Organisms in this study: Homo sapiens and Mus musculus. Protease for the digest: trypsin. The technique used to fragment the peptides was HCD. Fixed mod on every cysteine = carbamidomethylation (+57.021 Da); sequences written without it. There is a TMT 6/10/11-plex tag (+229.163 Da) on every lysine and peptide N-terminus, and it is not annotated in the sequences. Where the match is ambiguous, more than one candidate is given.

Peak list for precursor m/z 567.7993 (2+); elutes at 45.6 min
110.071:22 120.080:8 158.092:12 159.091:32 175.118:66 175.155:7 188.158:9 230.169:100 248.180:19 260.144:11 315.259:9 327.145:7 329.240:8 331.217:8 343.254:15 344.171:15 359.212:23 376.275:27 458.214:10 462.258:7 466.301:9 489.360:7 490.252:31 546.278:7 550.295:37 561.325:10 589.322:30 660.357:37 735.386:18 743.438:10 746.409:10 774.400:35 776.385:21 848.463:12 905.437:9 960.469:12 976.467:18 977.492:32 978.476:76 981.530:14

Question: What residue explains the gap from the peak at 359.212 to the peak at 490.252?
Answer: Delta = 131.040; match: methionine (M) (residue mass 131.040).

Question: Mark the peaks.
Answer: 175.118 = y1 +R | 546.278 = y4 +ANW | 776.385 = y6 +MV | 359.212 = b1 +E | 490.252 = b2 +M | 589.322 = b3 +V | 660.357 = b4 +A | 774.400 = b5 +N | 158.092 = y1-17 | 344.171 = y2-17 | 458.214 = y3-17 | 331.217 = a1 | 462.258 = a2 | 561.325 = a3 | 746.409 = a5 | 159.091 = imm W | 230.169 = intact tag

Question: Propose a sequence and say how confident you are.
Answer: EMVANWR, probability 99%

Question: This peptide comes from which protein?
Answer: Ral GTPase-activating protein subunit beta (RALGAPB, Q86X10, Homo sapiens), residues 222 to 228; it is shared, with other genes numbering 1.

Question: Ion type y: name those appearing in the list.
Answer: y1, y4 and y6.

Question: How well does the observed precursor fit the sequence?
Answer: The calculated value is m/z 567.8000, and the resulting error is -1.2 ppm.